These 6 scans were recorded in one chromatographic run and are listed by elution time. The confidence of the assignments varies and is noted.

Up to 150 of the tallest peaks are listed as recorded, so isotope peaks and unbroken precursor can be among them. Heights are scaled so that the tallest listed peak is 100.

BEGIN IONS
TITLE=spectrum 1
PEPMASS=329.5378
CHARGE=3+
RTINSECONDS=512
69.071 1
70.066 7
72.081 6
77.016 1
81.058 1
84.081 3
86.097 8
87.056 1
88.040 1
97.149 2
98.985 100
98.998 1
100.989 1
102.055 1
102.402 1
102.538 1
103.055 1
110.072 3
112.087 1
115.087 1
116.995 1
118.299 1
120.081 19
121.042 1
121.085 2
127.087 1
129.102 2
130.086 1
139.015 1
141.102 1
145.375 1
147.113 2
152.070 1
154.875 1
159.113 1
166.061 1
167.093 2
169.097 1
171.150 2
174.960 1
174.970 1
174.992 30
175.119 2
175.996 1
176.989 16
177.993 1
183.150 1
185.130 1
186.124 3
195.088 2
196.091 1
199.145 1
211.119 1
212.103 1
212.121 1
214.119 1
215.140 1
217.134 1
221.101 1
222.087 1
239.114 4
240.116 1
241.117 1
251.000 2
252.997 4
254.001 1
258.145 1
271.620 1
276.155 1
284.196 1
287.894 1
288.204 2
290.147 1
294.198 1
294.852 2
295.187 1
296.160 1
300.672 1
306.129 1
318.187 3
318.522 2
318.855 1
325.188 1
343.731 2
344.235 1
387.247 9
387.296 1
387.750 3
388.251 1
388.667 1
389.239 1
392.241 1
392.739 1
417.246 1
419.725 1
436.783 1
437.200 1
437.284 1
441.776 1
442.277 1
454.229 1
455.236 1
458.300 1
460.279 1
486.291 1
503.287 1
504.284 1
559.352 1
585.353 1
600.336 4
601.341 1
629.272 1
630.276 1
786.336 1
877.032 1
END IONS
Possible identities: {"NVSVK[Trimethyl]ELR": 0.40}
What each peak is: immonium V (72.081); immonium L/I (86.097); a1 (87.056); immonium E (102.055); immonium R-NH3 (112.087); y1 (175.119); a2 (186.124); b2 (214.119); y2 (288.204); y4 2+ (294.198); y5 2+ (343.731); y5 2+ isotope (344.235); y6 2+ (387.247); y6 2+ isotope (387.750); y6 2+ 2nd isotope (388.251); y3 (417.246); y7 2+ (436.783); y7 2+ isotope (437.284)

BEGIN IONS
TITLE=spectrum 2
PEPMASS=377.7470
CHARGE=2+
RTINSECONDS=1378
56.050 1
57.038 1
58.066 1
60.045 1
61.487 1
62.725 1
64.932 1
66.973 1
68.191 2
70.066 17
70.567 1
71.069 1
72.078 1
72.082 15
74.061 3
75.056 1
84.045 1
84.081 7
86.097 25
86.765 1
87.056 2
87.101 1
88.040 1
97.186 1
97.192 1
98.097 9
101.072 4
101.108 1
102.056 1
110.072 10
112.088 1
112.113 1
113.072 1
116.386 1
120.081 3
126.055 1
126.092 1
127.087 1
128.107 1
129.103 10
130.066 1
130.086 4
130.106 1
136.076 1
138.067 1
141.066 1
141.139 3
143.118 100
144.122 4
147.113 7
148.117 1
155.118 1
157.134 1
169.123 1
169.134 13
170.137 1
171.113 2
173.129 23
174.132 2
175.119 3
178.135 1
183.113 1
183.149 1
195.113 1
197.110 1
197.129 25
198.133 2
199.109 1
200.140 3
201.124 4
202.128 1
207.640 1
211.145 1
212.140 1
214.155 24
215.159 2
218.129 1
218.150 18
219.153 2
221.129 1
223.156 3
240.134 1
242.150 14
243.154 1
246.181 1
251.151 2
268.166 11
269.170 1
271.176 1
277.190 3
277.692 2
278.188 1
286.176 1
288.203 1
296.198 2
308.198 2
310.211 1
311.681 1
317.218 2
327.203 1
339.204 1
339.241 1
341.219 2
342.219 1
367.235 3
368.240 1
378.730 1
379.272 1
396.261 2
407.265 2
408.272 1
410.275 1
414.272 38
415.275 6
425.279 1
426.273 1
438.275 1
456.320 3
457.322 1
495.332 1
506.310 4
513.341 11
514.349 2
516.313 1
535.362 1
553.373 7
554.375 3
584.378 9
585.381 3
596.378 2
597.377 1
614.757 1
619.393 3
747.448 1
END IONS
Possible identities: {"[Carbamidomethyl]-LAVPVAK": 0.90}
Modified residues: carbamidomethylation on the N-terminus | Theoretical neutral mass: 753.4749 Da | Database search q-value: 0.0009 | Protein match: Vitellogenin B (A0A4Y5R7W2) | Location: 1022-1028
What each peak is: immonium P (70.066); immonium P isotope (71.069); immonium V (72.082); immonium K-NH3 (84.081); immonium L/I (86.097); immonium L/I isotope (87.101); immonium K (101.108); y1-H2O (129.103); y1-NH3 (130.086); y1-H2O isotope (130.106); a1 (143.118); a1 isotope (144.122); y1 (147.113); y1 isotope (148.117); internal VP-CO (169.134); internal VP-CO isotope (170.137); b1 (171.113); internal VP (197.129); internal VP isotope (198.133); y2-H2O (200.140); y2-NH3 (201.124); y2-NH3 isotope (202.128); y4 2+ (207.640); a2 (214.155); a2 isotope (215.159); y2 (218.150); y2 isotope (219.153); b2 (242.150); b2 isotope (243.154); internal AVP (268.166); internal AVP isotope (269.170); internal VPV (296.198); y3 (317.218); b3 (341.219); b3 isotope (342.219); internal AVPV (367.235); internal AVPV isotope (368.240); y4-H2O (396.261); a4 (410.275); y4 (414.272); y4 isotope (415.275); b4 (438.275); y5 (513.341); y5 isotope (514.349); y6 (584.378); y6 isotope (585.381)

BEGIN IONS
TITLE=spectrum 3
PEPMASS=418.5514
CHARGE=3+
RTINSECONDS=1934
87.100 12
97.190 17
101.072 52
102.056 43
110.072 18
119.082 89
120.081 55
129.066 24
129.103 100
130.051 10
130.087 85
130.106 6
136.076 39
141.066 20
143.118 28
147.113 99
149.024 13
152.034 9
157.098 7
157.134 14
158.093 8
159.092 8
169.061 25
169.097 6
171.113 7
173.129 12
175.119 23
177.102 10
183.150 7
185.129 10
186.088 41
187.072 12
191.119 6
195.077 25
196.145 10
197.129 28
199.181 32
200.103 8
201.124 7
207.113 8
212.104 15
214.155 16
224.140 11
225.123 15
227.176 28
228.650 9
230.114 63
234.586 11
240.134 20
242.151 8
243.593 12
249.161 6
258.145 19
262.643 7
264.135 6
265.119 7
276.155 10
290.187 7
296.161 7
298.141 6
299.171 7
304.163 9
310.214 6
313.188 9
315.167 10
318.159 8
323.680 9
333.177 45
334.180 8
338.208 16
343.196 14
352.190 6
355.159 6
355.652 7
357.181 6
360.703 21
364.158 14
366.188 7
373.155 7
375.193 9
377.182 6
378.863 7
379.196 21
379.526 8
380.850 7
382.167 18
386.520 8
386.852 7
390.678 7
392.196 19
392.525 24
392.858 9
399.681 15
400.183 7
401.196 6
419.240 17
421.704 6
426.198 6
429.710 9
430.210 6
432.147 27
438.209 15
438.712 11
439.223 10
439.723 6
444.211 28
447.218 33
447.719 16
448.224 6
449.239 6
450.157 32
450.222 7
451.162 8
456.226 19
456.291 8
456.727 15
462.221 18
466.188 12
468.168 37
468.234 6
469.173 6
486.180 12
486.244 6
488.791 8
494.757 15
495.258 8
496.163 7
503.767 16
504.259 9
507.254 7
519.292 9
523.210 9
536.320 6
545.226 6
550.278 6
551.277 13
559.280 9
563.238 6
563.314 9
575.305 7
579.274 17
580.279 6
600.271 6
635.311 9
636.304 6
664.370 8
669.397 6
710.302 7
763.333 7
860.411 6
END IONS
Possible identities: {"TQLLAQLEGEK with an aluminium ion in place of three protons (+23.958 Da); the site is not settled": 0.90}
Protein match: Myosin heavy chain isoform L (Mhc, A0A1B1NJ80) | Location: 892-902
What each peak is: immonium Q (101.072); immonium E (102.056); y1-H2O (129.103); y1-NH3 (130.087); y1-H2O isotope (130.106); y1 (147.113); b2-H2O (212.104); b2 (230.114); y4-H2O 2+ (234.586); y4 2+ (243.593); y2-H2O (258.145); y2 (276.155); internal LAQ (313.188); y3-H2O (315.167); y3 (333.177); y3 isotope (334.180); b3 (343.196); y6-H2O 2+ (355.159); y6-NH3 2+ (355.652); y7-H2O 2+ (390.678); y7 2+ (399.681); y7 2+ isotope (400.183); y8-H2O 2+ (447.218); y8-H2O 2+ isotope (447.719); y8-H2O 2+ 2nd isotope (448.224); y8 2+ (456.226); y8 2+ isotope (456.727); internal AQLE[Cation:Al] (466.188); y4-H2O (468.168); y4-H2O isotope (469.173); y4 (486.180); y9-H2O 2+ (503.767); y9-NH3 2+ (504.259); y6-NH3 (710.302)

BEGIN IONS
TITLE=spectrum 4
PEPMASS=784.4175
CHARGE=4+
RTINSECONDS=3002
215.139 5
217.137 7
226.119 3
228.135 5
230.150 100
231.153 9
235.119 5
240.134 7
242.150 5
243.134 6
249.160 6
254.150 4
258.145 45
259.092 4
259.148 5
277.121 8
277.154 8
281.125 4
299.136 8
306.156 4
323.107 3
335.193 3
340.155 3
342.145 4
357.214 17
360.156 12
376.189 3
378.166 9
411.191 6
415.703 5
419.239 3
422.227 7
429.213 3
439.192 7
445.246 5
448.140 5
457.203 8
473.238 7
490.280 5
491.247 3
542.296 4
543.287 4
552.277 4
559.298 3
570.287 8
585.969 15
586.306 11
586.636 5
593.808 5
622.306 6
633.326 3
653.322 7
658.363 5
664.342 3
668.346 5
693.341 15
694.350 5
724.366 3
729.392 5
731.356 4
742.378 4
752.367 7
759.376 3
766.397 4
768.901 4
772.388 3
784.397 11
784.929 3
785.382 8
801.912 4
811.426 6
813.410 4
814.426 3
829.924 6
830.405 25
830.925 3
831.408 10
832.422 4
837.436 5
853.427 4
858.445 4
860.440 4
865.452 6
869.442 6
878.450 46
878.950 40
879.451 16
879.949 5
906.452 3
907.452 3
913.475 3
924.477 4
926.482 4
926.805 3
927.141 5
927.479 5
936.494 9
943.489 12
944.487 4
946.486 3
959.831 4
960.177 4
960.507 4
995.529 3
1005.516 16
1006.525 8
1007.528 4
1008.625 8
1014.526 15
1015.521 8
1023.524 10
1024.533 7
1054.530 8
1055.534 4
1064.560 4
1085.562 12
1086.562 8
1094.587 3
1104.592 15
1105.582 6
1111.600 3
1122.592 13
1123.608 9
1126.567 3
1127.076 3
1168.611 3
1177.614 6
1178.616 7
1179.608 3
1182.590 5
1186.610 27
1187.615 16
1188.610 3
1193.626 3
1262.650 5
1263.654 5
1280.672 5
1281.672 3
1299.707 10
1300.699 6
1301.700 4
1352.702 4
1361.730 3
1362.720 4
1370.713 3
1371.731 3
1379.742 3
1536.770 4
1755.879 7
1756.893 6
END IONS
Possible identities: {"[Carbamidomethyl]-SIVFEAPHALASVPGGSSAITAALHAAESSTK": 0.75}
What each peak is: internal IT (215.139); a2 (230.150); a2 isotope (231.153); internal PH (235.119); b2-H2O (240.134); internal VPG (254.150); b2 (258.145); b2 isotope (259.148); internal FE (277.121); internal PGGS (299.136); internal APH (306.156); y3 (335.193); b3 (357.214); internal VFE (376.189); y8 2+ (415.703); internal PHAL (419.239); y4 (422.227); internal PGGSSA (457.203); internal PHALA (490.280); y11 2+ (543.287); y19 3+ (585.969); y19 3+ isotope (586.306); y19 3+ 2nd isotope (586.636); y12 2+ (593.808); y6 (622.306); b5 (633.326); y7 (693.341); y7 isotope (694.350); y15 2+ (729.392); y18 2+ (829.924); y8 (830.405); y8 isotope (831.408); y19-H2O 2+ (869.442); y19 2+ (878.450); y19 2+ isotope (878.950); y19 2+ 2nd isotope (879.451); y19 2+ 3rd isotope (879.949); y29 3+ (926.805); y29 3+ isotope (927.141); y29 3+ 2nd isotope (927.479); y9 (943.489); y9 isotope (944.487); y30 3+ (959.831); y10 (1014.526); y10 isotope (1015.521); y11 (1085.562); y11 isotope (1086.562); b10-H2O (1104.592); b10 (1122.592); y12-H2O (1168.611); y12 (1186.610); y12 isotope (1187.615); y12 2nd isotope (1188.610); b11 (1193.626); b12-H2O (1262.650); b12-H2O isotope (1263.654); b12 (1280.672); b12 isotope (1281.672); y13 (1299.707); y13 isotope (1300.699); y13 2nd isotope (1301.700); y14-H2O (1352.702); b13-H2O (1361.730); y14 (1370.713); b13 (1379.742); y19 (1755.879); y19 isotope (1756.893)

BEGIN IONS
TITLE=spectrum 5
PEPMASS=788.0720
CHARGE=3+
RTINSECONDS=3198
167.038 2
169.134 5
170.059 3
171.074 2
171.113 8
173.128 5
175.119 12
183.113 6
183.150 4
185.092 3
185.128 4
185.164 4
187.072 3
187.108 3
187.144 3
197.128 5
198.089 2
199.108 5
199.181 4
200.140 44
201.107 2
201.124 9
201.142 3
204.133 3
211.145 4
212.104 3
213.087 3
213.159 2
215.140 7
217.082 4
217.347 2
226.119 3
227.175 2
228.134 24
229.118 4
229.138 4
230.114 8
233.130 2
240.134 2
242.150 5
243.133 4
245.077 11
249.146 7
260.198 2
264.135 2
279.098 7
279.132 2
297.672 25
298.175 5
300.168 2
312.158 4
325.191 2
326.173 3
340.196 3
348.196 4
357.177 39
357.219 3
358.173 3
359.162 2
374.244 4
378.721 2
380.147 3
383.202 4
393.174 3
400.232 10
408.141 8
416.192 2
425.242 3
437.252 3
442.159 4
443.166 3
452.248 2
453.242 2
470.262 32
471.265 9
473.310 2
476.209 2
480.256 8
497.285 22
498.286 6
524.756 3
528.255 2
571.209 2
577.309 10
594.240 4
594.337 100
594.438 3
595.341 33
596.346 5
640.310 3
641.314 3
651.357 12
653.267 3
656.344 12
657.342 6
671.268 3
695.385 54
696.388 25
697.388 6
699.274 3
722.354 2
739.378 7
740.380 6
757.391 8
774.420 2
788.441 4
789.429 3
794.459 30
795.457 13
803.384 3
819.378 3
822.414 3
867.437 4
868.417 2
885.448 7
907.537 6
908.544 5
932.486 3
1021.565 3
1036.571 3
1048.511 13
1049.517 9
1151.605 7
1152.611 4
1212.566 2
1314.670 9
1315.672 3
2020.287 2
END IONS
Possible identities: {"[Carbamidomethyl]-AVELWTQYYDELVTPPPQR": 0.75}
What each peak is: internal TP-CO (171.113); internal VT-CO (173.128); y1 (175.119); internal VT-H2O (183.113); internal LV-CO (185.164); internal TP (199.108); a2 (200.140); internal VT (201.124); a2 isotope (201.142); internal TQ-H2O (212.104); internal LV (213.159); internal EL-CO (215.140); internal DE-CO (217.082); internal PQ (226.119); b2 (228.134); internal VE (229.118); b2 isotope (229.138); internal TQ (230.114); internal EL (243.133); internal DE (245.077); y4 2+ (249.146); internal YD (279.098); y5 2+ (297.672); internal VTP (298.175); y6 2+ (348.196); b3 (357.177); y3-NH3 (383.202); y3 (400.232); internal YDE (408.141); internal WTQ (416.192); internal YYD (442.159); b4-H2O (452.248); b4 (470.262); b4 isotope (471.265); y4-NH3 (480.256); y4 (497.285); y4 isotope (498.286); y5-NH3 (577.309); y5 (594.337); y5 isotope (595.341); y5 2nd isotope (596.346); b5 (656.344); b5 isotope (657.342); y6 (695.385); y6 isotope (696.388); y6 2nd isotope (697.388); y12 2+ (739.378); b6 (757.391); y7 (794.459); y7 isotope (795.457); b7-H2O (867.437); b7-NH3 (868.417); b7 (885.448); y8 (907.537); y8 isotope (908.544); y9 (1036.571); b8 (1048.511); b8 isotope (1049.517); y10 (1151.605); y10 isotope (1152.611); y11 (1314.670); y11 isotope (1315.672)

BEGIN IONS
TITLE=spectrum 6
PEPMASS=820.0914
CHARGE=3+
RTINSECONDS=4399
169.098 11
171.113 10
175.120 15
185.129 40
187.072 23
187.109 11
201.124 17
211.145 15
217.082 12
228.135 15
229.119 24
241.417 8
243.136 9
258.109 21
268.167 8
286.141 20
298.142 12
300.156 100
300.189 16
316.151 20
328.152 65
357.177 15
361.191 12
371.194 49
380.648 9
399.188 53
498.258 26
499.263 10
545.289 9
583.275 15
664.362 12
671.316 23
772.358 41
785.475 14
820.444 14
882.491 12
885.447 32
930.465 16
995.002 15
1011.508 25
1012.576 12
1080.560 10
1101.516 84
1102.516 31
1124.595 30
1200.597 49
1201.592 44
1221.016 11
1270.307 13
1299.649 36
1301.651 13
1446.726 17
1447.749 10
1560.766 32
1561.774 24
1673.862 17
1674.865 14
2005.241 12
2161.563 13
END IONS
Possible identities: {"AIDAVESVINFVVSEITGGDH[Carbamidomethyl]TK": 0.65, "AIDAVESVINFVVSEITGGD[Carbamidomethyl]HTK": 0.05}
The fragments leave the site open.
What each peak is (best match): internal SV-H2O (169.098); internal AV (171.113); b2 (185.129); internal DA (187.072); internal SV (187.109); internal ID-CO (201.124); internal ES (217.082); internal IN (228.135); internal ID (229.119); internal EI (243.136); internal DAV (286.141); internal VES-H2O (298.142); b3 (300.156); internal VES (316.151); b4 (371.194); y6 (671.316); y7 (772.358); y8 (885.447); y17 2+ (930.465); y18 2+ (995.002); y10 (1101.516); y10 isotope (1102.516); y11 (1200.597); y11 isotope (1201.592); y12 (1299.649); y13 (1446.726); y14 (1560.766); y14 isotope (1561.774); y15 (1673.862); y15 isotope (1674.865)

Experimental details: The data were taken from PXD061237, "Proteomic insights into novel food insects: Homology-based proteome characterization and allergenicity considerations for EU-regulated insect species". Sample details: material: dried whole insect powder. Digestion protease: trypsin. Instrument | Q Exactive HF.